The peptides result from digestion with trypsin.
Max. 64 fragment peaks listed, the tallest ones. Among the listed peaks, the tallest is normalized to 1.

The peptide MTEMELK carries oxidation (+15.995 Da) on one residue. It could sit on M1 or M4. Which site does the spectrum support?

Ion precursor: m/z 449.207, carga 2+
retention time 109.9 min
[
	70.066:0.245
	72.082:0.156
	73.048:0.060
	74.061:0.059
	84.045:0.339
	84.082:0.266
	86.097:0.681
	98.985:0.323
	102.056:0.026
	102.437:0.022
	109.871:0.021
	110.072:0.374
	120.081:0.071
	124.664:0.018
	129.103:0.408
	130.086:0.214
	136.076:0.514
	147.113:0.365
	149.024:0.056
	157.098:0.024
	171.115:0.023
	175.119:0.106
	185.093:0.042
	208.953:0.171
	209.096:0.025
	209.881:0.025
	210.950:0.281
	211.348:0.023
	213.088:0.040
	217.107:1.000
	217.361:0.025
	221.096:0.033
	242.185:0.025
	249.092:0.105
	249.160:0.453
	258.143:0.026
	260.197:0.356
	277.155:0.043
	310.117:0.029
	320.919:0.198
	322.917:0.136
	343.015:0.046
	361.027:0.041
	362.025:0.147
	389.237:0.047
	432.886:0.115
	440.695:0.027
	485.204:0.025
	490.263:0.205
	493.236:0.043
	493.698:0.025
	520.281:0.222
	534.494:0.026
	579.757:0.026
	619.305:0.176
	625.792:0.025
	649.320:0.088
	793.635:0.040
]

b2 at 249.092, y4 at 520.281 and y5 at 649.320 can be matched with the modification on M1, but not with it on M4. Modified at M1: M[Oxidation]TEMELK.

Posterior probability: 0.99
Peak identities:
- 86.10: immonium L/I
- 129.10: y1-H2O
- 147.11: y1
- 260.20: y2
- 84.05: immonium E-H2O
- 84.08: immonium K-NH3
- 520.28: y4
- 130.09: y1-NH3
- 249.09: b2
- 649.32: y5
- 74.06: immonium T
- 389.24: y3
- 185.09: b2-CH4SO
- 221.10: a2
- 440.70: p-NH3++
- 102.06: immonium E
- 242.19: y2-H2O